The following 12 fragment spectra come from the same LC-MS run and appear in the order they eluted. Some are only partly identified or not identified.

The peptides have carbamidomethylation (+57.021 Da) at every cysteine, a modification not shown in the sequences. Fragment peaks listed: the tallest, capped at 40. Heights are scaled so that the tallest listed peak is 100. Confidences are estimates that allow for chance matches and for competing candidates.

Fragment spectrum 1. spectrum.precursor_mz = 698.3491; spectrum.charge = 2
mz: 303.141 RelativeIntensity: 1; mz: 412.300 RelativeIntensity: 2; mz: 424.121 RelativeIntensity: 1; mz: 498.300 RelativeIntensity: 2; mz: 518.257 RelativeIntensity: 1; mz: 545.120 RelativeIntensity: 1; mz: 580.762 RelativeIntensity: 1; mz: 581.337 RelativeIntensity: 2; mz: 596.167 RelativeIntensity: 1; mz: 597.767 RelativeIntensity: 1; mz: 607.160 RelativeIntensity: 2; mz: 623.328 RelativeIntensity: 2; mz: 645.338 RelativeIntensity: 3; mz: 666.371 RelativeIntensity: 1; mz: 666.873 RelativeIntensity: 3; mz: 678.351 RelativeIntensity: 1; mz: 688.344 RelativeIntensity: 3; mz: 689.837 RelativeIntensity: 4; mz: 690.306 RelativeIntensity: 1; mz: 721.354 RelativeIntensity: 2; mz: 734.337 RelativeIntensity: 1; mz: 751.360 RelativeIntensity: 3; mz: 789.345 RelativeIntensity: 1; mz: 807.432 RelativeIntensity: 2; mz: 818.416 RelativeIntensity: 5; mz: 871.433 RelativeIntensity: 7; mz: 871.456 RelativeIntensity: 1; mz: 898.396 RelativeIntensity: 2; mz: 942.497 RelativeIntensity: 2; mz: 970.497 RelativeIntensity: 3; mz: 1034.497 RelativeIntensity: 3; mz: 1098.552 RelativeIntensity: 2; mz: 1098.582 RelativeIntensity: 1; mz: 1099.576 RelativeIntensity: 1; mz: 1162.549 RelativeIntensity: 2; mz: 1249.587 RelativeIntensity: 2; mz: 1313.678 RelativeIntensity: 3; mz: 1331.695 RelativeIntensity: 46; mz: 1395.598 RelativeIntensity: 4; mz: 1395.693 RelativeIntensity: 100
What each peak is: y6 751.360, y7 +M(+15.99) 898.396, b4 498.300, b5 +M(+15.99) 645.338, b7 +PE 871.433, b8 +Y 1034.497, b9 +Q 1162.549, b10 +S 1249.587, y6-NH3 734.337, b5-CH4SO 581.337, b7-CH4SO 807.432, b8-CH4SO 970.497, b9-CH4SO 1098.552, precursor-NH3++ 689.837, precursor 1395.693
Proposed sequence: RLVEM(+15.99)PEYQSK
Conf.: leaning, 70%
Other possibilities: RIVEM(+15.99)PEYQSK - doubtful, 15%

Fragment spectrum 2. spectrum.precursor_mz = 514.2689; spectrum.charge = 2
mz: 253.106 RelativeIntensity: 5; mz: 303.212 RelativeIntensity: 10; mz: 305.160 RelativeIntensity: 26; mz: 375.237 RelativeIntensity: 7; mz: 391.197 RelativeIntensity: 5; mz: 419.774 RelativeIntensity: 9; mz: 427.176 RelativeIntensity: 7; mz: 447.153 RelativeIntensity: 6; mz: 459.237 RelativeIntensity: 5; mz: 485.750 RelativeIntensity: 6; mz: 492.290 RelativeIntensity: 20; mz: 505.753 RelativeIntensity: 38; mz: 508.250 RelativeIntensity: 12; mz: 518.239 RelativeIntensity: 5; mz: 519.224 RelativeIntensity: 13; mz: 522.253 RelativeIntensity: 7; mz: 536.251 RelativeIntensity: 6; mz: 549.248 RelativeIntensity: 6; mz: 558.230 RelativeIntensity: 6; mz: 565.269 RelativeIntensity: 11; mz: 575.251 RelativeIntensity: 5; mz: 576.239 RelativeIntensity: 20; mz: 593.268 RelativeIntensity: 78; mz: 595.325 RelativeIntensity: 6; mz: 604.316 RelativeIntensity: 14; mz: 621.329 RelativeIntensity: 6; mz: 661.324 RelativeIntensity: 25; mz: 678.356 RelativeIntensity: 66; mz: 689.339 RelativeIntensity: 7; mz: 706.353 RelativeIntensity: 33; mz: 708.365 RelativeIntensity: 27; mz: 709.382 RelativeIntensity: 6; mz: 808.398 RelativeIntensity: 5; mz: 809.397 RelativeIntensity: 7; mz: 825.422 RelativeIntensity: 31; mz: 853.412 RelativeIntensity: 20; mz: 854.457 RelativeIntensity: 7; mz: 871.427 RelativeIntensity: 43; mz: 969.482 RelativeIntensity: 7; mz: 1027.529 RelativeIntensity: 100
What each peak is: y4 492.290, y5 +E 621.329, y6 +S 708.365, y7 +Y 871.427, b4 536.251, b5 +G 593.268, b6 +I 706.353, b7 +F 853.412, y2-NH3 305.160, y5-NH3 604.316, b4-H2O 518.239, b4-NH3 519.224, b5-H2O 575.251, b5-NH3 576.239, b6-NH3 689.339, a4 508.250, a5 565.269, a6 678.356, a7 825.422, precursor-NH3++ 505.753, precursor 1027.529
Proposed sequence: RYSEGIFR
Conf.: confident, 99%
Precursor error: -1.4 ppm

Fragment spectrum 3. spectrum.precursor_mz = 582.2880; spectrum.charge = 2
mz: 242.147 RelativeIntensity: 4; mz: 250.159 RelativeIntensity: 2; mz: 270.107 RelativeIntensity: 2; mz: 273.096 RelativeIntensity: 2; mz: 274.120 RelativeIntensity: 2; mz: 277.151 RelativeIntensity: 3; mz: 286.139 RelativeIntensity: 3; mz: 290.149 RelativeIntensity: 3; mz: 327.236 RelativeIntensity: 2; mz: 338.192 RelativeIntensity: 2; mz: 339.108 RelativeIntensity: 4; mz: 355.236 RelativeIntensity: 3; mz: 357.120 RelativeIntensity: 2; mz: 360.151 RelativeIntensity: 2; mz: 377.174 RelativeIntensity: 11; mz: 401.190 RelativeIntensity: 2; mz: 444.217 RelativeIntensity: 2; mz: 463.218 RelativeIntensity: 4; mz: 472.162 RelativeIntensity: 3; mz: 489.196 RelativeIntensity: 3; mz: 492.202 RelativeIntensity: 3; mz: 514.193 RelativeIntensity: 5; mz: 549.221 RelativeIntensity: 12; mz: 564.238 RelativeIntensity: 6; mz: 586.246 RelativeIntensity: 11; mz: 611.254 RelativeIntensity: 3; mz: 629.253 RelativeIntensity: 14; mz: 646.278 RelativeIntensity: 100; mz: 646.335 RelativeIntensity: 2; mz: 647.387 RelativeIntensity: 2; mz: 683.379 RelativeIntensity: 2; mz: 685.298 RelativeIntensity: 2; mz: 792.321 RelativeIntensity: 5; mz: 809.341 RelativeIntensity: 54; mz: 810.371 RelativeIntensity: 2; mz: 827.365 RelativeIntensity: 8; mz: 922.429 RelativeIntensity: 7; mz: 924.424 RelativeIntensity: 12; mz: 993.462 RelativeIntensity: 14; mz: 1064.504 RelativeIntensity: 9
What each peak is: y2 +DR 290.149, y3 +S 377.174, y4 +D 492.202, y5 +G 549.221, y6 +P 646.278, y7 +Y 809.341, y8 +L 922.429, y9 +A 993.462, y10 +A 1064.504, b3 +VAA 242.147, b4 +L 355.236, y3-NH3 360.151, y6-NH3 629.253, y7-NH3 792.321, a4 327.236, internal PGD 270.107
Proposed sequence: VAALYPGDSDR
Conf.: confident, 99%
Precursor error: -0.3 ppm

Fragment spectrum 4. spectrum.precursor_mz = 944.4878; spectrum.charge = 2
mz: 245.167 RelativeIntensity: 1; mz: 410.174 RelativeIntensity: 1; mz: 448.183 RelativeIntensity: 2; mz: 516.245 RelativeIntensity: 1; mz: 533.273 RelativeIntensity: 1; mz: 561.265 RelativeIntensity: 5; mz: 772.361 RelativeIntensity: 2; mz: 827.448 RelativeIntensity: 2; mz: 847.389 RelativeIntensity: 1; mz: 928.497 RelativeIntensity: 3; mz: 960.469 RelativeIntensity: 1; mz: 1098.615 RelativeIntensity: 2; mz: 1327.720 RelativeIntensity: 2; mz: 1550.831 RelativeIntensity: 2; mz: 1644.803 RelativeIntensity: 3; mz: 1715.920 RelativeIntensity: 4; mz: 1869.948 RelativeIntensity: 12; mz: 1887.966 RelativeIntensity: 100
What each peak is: y8 827.448, y9 +T 928.497, y11 +GL 1098.615, y13 +TQ 1327.720, y16 +FQL 1715.920, b4 448.183, b5 +L 561.265, b8 +TQG 847.389, b9 +L 960.469, b16 1644.803, y15-H2O 1550.831, b7-H2O 772.361, a5 533.273, precursor 1887.966
Proposed sequence: GDFQLTQGLTGGGHFKPK
Conf.: fairly confident, 90%
Precursor error: -1.5 ppm

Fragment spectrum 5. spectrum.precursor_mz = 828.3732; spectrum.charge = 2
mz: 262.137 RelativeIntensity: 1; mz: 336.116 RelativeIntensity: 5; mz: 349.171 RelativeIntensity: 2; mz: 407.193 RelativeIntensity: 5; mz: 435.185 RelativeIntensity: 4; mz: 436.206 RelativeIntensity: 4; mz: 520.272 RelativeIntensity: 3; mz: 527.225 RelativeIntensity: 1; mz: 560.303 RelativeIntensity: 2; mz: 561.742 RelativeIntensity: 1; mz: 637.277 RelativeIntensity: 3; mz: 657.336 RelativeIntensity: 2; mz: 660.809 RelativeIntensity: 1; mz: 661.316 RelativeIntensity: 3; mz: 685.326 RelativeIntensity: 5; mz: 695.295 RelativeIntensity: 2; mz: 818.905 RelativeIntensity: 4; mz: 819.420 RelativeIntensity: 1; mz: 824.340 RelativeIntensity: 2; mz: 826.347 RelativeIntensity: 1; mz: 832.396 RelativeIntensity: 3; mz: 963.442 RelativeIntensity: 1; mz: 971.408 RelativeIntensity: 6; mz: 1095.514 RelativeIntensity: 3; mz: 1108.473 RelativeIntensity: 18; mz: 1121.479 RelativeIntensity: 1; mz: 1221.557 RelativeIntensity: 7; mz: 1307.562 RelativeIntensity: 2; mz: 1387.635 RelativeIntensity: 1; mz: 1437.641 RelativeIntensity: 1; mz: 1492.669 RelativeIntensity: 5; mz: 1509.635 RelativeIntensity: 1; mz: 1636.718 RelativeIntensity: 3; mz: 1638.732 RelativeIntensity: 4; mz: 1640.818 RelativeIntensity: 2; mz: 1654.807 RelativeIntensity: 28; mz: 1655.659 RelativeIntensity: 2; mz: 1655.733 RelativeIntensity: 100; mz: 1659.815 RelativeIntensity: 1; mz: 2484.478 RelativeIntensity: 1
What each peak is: y2 +DK 262.137, y3 +S 349.171, y4 +S 436.206, y6 +CV 695.295, y7 +E 824.340, y8 +F 971.408, y9 +H 1108.473, y10 +I 1221.557, y11++ +V 660.809, y13 +GD 1492.669, b3 +YGD 336.116, b4 +V 435.185, b6 +IH 685.326, b7 +F 832.396, b9 +EC 1121.479, b11 +VS 1307.562, b13 +SD 1509.635, a4 407.193, a6 657.336, precursor 1655.733
Proposed sequence: YGDVIHFECVSSDK
Conf.: confident, 99%
Precursor error: +1.3 ppm

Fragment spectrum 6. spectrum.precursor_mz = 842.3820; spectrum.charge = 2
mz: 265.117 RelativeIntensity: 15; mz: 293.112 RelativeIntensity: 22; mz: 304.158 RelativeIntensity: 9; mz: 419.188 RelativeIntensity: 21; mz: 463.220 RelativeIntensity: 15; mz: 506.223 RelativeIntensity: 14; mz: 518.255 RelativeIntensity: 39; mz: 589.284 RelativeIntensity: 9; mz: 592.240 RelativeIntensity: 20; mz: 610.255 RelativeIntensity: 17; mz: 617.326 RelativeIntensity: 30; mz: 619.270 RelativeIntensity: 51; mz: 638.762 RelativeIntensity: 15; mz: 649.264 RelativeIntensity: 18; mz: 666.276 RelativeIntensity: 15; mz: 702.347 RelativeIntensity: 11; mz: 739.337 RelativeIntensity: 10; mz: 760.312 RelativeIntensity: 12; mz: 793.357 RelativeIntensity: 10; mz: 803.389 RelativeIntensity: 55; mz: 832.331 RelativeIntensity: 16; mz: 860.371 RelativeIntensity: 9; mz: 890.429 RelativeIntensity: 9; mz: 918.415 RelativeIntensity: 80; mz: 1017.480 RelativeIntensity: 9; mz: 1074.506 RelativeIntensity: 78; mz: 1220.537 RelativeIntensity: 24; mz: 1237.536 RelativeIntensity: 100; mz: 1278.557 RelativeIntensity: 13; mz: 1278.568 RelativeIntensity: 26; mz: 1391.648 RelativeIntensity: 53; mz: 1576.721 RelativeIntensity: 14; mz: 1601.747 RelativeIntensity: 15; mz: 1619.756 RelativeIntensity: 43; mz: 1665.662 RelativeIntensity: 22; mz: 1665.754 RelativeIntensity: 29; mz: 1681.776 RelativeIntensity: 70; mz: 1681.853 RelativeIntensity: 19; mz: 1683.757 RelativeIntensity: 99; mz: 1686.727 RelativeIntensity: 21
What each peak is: y2 +ER 304.158, y3 +D 419.188, y4 +V 518.255, y5 +V 617.326, y7 +GE 803.389, y8 +D 918.415, y9 +V 1017.480, y10 +G 1074.506, y12 +GM(+15.99) 1278.568, y13 +I 1391.648, b2 +EY 293.112, b4 +IG 463.220, b5 +M(+15.99) 610.255, b5-H2O 592.240, b6-H2O 649.264, b7-CH4SO 702.347, a2 265.117, precursor 1683.757
Proposed sequence: EYIGM(+15.99)GVDGEVVDER
Conf.: confident, 99%
Precursor error: +2.2 ppm

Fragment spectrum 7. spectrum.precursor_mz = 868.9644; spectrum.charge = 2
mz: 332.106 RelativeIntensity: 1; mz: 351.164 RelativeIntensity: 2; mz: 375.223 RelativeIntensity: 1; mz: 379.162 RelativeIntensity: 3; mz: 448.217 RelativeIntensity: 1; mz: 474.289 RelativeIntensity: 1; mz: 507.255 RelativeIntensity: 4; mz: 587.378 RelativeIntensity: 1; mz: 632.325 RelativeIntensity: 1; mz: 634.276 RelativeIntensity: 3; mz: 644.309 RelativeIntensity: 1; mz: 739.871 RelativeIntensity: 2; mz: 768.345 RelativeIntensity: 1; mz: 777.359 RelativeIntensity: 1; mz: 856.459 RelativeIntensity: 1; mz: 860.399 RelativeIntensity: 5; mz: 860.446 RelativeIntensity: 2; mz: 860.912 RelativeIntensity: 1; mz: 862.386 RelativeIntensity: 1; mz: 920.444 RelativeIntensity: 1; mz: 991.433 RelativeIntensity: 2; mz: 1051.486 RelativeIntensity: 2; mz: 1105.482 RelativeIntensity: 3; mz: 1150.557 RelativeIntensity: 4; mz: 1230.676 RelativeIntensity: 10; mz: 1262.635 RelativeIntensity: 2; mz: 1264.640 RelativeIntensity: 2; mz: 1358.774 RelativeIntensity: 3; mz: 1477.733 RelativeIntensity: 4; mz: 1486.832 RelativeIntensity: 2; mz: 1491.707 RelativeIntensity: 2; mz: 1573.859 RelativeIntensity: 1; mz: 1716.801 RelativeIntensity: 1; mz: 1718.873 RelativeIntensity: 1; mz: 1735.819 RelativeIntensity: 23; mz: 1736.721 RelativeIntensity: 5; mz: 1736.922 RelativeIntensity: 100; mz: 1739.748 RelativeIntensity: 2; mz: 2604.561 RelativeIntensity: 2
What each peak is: y3 +DIK 375.223, y4 +V 474.289, y5 +I 587.378, y11 1230.676, y12 +K 1358.774, y14 +GA 1486.832, y15 +S 1573.859, b4 379.162, b5 +K 507.255, b9 920.444, b10 +M 1051.486, b11 +V 1150.557, b12++ +I 632.325, b14 +VD 1477.733, a4 351.164, precursor-NH3++ 860.446, precursor 1736.922, internal PTTNMV 644.309
Proposed sequence: YSGAKPTTNMVIVDIK
Conf.: confident, 99%
Precursor error: -2.1 ppm

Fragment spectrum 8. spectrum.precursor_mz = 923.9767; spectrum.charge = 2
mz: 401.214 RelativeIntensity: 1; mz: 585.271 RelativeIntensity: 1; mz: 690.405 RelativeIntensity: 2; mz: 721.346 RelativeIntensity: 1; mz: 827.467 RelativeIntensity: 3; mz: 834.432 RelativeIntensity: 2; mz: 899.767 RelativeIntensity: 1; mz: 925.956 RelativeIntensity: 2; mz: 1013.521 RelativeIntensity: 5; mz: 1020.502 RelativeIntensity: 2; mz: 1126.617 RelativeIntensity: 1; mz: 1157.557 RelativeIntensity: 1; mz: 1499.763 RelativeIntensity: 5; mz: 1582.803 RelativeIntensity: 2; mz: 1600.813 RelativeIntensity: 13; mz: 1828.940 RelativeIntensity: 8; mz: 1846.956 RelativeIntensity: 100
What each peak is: y6 690.405, y7 +H 827.467, y9 +GE 1013.521, y10 +L 1126.617, y14 1499.763, y15 +T 1600.813, b7 721.346, b8 +L 834.432, b10 +GE 1020.502, b11 +H 1157.557, b4-H2O 401.214, b15-NH3 1582.803, precursor 1846.956
Proposed sequence: FVTASNTLGEHLSELTK
Conf.: fairly confident, 90%
Precursor error: -4.5 ppm

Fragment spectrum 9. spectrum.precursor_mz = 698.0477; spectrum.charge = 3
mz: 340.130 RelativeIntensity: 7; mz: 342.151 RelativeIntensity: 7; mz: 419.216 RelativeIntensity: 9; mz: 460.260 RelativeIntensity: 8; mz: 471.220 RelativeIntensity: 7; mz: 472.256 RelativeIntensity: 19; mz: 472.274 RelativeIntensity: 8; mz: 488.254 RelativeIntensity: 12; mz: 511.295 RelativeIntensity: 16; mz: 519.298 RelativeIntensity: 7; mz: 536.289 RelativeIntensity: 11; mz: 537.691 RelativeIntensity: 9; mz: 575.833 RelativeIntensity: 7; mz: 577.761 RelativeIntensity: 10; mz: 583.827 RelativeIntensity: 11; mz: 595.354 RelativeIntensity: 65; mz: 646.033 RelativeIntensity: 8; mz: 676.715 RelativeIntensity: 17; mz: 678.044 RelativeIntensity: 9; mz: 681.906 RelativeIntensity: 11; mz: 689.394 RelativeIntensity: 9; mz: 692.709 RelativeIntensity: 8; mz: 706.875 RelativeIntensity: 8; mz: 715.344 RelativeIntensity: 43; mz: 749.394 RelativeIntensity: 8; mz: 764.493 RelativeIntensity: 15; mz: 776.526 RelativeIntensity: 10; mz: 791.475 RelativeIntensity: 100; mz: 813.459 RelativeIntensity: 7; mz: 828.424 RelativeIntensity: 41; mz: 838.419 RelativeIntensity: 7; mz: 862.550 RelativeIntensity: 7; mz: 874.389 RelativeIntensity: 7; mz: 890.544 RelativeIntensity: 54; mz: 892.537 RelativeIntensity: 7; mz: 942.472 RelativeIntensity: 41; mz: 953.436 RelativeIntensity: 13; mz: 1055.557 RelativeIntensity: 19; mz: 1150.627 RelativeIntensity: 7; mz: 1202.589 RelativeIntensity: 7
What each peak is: y4 472.256, y6 +NE 715.344, y7 +L 828.424, y8 +N 942.472, y9 +I 1055.557, y10 +M(+15.99) 1202.589, y13++ +PVV 749.394, b5 595.354, b7 +PV 791.475, b8 +V 890.544, b9++ +M(+15.99) 519.298, b10++ +I 575.833, b12++ +NL 689.394, a8 862.550, precursor-CH4SO+++ 676.715, internal NLNE 471.220, internal M(+15.99)INL 488.254
Proposed sequence: DLRPIPVVM(+15.99)INLNEPMPK
Conf.: fairly confident, 90%
Precursor error: -0.4 ppm

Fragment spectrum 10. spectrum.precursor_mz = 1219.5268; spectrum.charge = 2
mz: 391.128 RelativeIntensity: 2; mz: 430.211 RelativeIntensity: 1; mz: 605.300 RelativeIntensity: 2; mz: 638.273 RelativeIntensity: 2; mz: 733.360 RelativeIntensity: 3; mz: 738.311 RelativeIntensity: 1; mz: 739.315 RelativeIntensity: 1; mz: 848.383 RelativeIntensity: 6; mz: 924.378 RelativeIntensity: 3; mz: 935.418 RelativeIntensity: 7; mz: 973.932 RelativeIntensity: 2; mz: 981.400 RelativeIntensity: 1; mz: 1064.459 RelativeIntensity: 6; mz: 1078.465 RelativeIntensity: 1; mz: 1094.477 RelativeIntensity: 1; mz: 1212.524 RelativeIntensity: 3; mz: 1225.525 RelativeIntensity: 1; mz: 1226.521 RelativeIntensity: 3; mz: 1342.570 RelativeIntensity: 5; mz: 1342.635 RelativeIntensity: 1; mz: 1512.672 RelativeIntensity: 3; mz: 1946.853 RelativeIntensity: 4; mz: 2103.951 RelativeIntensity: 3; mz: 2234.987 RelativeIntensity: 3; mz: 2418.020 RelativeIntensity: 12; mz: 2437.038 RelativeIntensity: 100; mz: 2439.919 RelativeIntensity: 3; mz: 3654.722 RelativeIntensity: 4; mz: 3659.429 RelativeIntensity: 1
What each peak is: y6 605.300, b4 391.128, b7 +VFT 738.311, b9 +DA 924.378, b10 +G 981.400, b11 +L 1094.477, b12 +M 1225.525
Proposed sequence: DSMGVFTDAGLMFDSSTAGGTNTR
Conf.: fairly confident, 90%
Precursor error: -5.6 ppm

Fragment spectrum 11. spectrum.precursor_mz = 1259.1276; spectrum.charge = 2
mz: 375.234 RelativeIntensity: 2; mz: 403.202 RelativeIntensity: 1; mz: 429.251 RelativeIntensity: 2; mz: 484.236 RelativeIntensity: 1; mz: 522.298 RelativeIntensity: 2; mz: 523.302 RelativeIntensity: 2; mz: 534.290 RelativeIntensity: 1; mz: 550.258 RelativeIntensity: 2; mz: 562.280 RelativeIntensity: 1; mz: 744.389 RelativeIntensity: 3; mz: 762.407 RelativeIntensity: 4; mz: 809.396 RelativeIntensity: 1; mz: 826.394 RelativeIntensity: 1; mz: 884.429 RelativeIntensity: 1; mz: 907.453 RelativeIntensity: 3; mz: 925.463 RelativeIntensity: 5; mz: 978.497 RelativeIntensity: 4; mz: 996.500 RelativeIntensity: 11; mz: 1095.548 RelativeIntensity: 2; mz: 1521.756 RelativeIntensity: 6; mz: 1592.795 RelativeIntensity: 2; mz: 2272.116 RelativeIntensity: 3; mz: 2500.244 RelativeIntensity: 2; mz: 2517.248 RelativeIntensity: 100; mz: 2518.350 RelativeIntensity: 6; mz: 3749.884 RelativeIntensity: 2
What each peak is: y3 +ISR 375.234, y4 +F 522.298, y10 1095.548, y14 1521.756, y15 +A 1592.795, b5 534.290, b7 +DL 762.407, b8 +Y 925.463, b9 +A 996.500, b4-H2O 429.251, b7-H2O 744.389, b8-H2O 907.453, b9-H2O 978.497, precursor 2517.248, internal PTDLG 484.236
Proposed sequence: FVSISDLYAPTDLGSDSQVFISR
Conf.: fairly confident, 90%
Precursor error: -1.1 ppm

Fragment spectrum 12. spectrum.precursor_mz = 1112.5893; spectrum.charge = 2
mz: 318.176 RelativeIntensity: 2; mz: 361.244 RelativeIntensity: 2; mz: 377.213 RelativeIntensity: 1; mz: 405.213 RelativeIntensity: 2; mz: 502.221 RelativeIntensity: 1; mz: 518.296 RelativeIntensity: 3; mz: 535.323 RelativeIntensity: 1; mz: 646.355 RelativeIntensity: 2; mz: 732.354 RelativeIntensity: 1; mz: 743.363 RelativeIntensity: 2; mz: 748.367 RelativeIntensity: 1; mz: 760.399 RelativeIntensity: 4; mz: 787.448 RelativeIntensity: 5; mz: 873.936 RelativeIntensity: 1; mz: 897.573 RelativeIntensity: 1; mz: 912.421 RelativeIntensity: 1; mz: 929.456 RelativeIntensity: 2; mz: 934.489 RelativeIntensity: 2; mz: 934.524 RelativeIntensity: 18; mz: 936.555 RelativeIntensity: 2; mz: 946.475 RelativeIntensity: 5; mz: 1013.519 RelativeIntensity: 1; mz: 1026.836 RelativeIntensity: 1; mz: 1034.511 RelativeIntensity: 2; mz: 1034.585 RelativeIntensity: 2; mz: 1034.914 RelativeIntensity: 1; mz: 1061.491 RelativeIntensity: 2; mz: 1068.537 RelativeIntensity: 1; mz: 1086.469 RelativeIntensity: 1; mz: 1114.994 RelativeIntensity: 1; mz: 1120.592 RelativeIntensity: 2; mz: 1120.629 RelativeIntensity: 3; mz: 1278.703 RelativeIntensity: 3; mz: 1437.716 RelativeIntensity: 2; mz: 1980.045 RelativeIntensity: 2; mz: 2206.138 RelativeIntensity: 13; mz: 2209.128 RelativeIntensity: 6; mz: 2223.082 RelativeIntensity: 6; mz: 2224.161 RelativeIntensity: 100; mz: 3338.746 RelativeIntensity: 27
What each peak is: y3 +ITK 361.244, y7 787.448, y8 +F 934.524, y10 +SV 1120.629, y12 +SA 1278.703, b4 405.213, b5 +I 518.296, b6 +Q 646.355, b7 +N 760.399, b8 +W 946.475, b13 1437.716, b8-NH3 929.456, precursor 2224.161
Proposed sequence: LSGFIQNWSASVFPTEVITK
Conf.: tentative, 45%
Other possibilities: LSGFLQNWSASVFPTEVITK - tentative, 45%

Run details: Proteolysis: trypsin. Instrument for these spectra: timsTOF Pro.